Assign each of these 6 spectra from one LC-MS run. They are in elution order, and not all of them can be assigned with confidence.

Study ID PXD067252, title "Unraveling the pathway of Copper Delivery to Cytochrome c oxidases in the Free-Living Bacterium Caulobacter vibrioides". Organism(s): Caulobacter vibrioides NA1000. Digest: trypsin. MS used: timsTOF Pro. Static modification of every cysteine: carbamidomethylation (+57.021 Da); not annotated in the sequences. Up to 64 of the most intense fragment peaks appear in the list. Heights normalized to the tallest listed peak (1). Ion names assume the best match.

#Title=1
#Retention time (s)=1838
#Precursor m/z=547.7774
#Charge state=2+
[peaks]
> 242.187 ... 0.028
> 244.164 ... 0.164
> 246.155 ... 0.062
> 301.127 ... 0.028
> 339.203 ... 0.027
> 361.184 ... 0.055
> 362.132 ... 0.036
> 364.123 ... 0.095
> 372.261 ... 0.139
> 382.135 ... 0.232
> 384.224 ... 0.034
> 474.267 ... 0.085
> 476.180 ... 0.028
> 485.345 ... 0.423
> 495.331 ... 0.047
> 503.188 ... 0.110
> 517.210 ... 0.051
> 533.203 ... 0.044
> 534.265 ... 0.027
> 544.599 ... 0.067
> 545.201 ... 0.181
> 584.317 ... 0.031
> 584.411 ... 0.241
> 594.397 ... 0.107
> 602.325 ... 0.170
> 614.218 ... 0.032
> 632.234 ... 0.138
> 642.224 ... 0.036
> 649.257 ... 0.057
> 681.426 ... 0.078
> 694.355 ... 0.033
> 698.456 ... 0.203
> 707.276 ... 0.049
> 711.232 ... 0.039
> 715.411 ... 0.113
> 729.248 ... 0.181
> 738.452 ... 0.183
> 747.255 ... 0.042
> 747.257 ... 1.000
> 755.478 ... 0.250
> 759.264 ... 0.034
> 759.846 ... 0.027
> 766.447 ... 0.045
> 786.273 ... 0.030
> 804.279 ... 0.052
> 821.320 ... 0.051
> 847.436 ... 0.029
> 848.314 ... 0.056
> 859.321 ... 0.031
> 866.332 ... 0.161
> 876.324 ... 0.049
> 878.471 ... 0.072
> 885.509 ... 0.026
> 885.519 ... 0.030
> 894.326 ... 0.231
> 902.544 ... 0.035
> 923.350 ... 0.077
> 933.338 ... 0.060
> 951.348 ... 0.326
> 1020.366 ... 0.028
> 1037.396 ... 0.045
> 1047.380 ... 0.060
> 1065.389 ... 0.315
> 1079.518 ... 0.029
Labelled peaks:
  246.155 y2
  361.184 y3
  362.132 b3-H2O
  474.267 y4
  602.325 y5
  715.411 y6
  878.471 y7
Candidate peptides:
* DTYLQIN[+0.9840]AR (confidence 90%)
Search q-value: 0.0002

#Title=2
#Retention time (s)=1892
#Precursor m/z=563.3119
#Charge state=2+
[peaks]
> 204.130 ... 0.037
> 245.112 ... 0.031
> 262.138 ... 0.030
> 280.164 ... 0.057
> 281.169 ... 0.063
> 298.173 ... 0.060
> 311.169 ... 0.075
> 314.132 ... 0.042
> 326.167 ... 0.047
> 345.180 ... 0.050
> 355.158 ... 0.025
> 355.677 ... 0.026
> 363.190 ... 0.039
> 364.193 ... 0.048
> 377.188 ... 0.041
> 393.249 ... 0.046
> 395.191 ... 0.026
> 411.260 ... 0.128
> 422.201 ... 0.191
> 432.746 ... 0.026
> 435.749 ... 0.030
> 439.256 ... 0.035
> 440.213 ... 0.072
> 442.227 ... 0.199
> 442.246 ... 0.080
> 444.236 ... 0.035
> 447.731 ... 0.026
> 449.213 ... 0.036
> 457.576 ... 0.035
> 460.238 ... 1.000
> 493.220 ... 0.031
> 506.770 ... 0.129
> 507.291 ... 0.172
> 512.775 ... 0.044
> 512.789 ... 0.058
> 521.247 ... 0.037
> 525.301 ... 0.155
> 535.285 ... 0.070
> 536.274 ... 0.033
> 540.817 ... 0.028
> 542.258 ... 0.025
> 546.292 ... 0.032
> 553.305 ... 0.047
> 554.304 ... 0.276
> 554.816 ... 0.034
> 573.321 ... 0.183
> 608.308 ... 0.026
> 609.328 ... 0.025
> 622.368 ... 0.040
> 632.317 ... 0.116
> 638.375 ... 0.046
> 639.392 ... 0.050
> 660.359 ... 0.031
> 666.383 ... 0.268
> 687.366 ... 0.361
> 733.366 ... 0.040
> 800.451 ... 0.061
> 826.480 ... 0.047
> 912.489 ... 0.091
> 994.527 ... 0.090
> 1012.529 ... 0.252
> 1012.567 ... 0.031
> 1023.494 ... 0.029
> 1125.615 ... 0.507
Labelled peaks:
  245.112 y2-NH3
  262.138 y2
  298.173 a3
  311.169 int. T[-18.0106]IN
  314.132 int. PTD
  326.167 b3
  345.180 y3-H2O
  363.190 y3
  411.260 a4
  439.256 b4
  440.213 int. ET[-18.0106]IN
  442.227 y4-H2O
  442.246 y8++
  460.238 y4
  506.770 y9++
  525.301 a5
  535.285 b5-H2O
  536.274 b5-NH3
  553.305 b5
  554.304 p-H2O++
  573.321 y5
  666.383 b6
  687.366 y6
  800.451 y7
  994.527 y9-H2O
  1012.529 y9
  1125.615 p
Candidate peptides:
* IET[-18.0106]INIPTDK (confidence 80%)
* IE[-18.0106]TINIPTDK (confidence 5%)
The fragments leave the site open.

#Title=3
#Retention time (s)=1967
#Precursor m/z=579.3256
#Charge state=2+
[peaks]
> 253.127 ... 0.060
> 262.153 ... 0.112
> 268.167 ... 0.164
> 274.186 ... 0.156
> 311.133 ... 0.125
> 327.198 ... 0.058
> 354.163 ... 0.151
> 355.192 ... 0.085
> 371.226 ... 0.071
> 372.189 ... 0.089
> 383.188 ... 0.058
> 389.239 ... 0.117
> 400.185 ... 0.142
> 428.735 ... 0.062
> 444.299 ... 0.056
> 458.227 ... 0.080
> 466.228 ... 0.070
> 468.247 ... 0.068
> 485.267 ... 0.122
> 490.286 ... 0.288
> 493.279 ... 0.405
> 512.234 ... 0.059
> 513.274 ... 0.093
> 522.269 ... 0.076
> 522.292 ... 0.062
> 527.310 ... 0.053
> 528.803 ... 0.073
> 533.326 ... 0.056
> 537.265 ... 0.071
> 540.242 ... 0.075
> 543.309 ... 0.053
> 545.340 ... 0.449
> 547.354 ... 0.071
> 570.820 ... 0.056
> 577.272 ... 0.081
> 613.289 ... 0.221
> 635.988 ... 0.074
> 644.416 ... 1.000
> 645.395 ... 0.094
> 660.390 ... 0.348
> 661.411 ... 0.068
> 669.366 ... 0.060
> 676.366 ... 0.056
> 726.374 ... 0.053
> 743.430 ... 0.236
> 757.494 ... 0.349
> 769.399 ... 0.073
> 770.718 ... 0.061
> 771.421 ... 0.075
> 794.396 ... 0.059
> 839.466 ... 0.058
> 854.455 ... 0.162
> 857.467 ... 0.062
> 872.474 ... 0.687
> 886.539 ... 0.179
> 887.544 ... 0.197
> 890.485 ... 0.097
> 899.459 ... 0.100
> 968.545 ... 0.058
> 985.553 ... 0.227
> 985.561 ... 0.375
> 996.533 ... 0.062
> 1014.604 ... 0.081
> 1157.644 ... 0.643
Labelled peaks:
  268.167 b3-H2O
  371.226 y3-H2O
  389.239 y3
  490.286 y4
  493.279 y9++
  528.803 y10++
  537.265 b6-H2O
  570.820 p-NH3++
  660.390 y6
  743.430 y7
  769.399 b8
  854.455 y8-H2O
  872.474 y8
  985.553 y9
  1157.644 p
Candidate peptides:
* TAIET[-18.0106]GITELK (confidence 90%)
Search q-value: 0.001

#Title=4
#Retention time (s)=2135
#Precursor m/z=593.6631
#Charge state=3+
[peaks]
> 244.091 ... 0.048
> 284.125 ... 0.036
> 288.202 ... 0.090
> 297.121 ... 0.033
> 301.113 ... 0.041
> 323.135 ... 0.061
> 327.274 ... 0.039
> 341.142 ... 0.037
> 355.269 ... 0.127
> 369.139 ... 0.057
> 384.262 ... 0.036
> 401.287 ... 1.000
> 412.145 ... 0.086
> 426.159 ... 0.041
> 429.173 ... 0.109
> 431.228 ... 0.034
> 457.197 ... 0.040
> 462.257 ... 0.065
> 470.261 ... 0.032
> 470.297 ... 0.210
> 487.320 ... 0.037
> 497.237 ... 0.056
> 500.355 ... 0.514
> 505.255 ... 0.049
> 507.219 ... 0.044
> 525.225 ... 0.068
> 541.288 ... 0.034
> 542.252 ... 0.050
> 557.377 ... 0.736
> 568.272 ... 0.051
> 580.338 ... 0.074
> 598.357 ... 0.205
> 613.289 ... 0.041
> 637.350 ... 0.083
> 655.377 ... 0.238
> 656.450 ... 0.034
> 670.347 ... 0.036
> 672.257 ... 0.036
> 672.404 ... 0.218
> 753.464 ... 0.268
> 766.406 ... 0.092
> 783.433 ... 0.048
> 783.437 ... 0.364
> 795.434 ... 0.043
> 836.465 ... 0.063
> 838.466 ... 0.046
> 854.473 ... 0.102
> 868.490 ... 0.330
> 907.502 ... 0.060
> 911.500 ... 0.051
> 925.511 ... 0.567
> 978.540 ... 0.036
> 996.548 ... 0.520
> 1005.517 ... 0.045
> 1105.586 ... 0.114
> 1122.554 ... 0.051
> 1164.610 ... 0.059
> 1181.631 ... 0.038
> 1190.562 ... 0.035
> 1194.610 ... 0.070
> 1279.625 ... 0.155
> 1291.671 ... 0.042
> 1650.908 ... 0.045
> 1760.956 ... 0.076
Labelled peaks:
  244.091 int. DQ
  288.202 y2
  301.113 int. DQG
  327.274 a3
  355.269 b3
  369.139 int. GDN[-17.0265]V
  384.262 y3-NH3
  401.287 y3
  429.173 int. DQGQ
  470.261 int. LLDQ
  470.297 b4
  500.355 y4
  505.255 b10-NH3++
  557.377 y5
  598.357 b5
  655.377 b6
  656.450 y6
  753.464 y7
  766.406 b7-NH3
  783.437 b7
  836.465 b8-H2O
  854.473 b8
  868.490 y8
  907.502 y9-H2O
  911.500 b9
  925.511 y9
  978.540 y10-H2O
  996.548 y10
  1164.610 y12-NH3
  1181.631 y12
  1279.625 b13
  1291.671 y13-H2O
Candidate peptides:
* KLLDQGQAGDN[-17.0265]VGVLLR (confidence 75%)

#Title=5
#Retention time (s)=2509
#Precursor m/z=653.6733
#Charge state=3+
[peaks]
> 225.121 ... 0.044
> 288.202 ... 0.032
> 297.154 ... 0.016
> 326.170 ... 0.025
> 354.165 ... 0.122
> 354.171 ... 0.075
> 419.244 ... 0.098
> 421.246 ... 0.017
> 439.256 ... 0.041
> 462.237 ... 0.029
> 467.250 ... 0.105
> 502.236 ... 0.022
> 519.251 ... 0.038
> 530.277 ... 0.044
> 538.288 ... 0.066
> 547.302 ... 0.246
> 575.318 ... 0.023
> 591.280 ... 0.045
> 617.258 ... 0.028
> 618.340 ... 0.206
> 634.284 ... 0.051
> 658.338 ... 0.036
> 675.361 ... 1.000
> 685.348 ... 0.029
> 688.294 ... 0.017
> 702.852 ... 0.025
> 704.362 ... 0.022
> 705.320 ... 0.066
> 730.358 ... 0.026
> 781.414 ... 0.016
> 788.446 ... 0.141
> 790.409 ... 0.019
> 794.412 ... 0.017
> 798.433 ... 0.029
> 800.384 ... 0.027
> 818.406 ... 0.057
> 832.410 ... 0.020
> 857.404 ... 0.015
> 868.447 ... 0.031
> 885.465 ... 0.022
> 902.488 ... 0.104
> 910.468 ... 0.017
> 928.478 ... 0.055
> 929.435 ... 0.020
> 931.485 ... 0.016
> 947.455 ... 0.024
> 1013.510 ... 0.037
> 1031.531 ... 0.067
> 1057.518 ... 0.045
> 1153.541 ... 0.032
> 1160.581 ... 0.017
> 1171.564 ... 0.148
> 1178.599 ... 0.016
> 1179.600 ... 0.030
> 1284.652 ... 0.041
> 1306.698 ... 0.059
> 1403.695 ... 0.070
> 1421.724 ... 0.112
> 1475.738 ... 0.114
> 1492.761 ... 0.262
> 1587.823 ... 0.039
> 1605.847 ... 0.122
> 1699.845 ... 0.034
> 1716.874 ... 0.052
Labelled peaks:
  225.121 b2
  288.202 y2
  326.170 a3
  354.165 b3
  419.244 y3
  439.256 a4
  462.237 int. ADKF
  467.250 b4
  530.277 y4-NH3
  538.288 b5
  547.302 y4
  618.340 y5
  658.338 y6-NH3
  675.361 y6
  702.852 y12-NH3++
  781.414 b7
  788.446 y7
  885.465 y8-NH3
  902.488 y8
  910.468 b8-H2O
  928.478 b8
  1031.531 y9
  1057.518 b9
  1160.581 y10-H2O
  1171.564 b10
  1178.599 y10
  1284.652 b11
  1306.698 y11
  1421.724 y12
  1475.738 y13-NH3
  1492.761 y13
  1587.823 y14-H2O
  1605.847 y14
  1716.874 y15-H2O
Candidate peptides:
* [-18.0106]-EIELADKFENLGAQMIR (confidence 60%)

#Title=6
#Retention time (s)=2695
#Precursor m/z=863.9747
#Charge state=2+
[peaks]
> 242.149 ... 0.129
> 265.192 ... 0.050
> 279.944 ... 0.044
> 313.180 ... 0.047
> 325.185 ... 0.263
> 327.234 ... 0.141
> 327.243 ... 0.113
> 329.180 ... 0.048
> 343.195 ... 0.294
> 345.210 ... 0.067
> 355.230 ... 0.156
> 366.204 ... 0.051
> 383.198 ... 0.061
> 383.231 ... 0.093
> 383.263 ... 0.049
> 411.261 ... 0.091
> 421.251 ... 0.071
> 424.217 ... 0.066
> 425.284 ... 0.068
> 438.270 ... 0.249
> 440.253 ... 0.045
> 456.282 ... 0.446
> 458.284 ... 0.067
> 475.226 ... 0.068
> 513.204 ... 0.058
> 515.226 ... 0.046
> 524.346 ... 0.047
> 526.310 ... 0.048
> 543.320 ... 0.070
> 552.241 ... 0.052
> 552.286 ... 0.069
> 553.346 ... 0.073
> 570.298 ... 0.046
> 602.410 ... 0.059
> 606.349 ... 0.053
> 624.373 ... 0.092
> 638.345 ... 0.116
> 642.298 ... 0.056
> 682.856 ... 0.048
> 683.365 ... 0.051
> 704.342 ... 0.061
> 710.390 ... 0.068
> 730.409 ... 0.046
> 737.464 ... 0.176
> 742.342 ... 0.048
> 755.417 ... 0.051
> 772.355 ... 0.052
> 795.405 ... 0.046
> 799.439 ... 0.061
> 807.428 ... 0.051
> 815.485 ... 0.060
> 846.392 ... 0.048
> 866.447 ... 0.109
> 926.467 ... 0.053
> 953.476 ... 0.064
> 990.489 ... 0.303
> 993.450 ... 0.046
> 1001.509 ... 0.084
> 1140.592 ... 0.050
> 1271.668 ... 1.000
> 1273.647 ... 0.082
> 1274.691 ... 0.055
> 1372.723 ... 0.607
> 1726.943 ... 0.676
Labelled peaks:
  242.149 b3
  329.180 y3-NH3
  343.195 int. AGIT
  355.230 b4
  383.231 int. ITPA
  438.270 b5-H2O
  456.282 b5
  552.286 y10++
  606.349 b7-H2O
  624.373 b7
  730.409 y7
  737.464 b8
  807.428 y16++
  990.489 y9
  1271.668 y12
  1372.723 y13
  1726.943 p
Candidate peptides:
* IAGITPAIMEQ[+0.9840]ALAQAK (confidence 55%)
* IAGITPAIMEQALAQ[+0.9840]AK (confidence 30%)
The fragments leave the site open.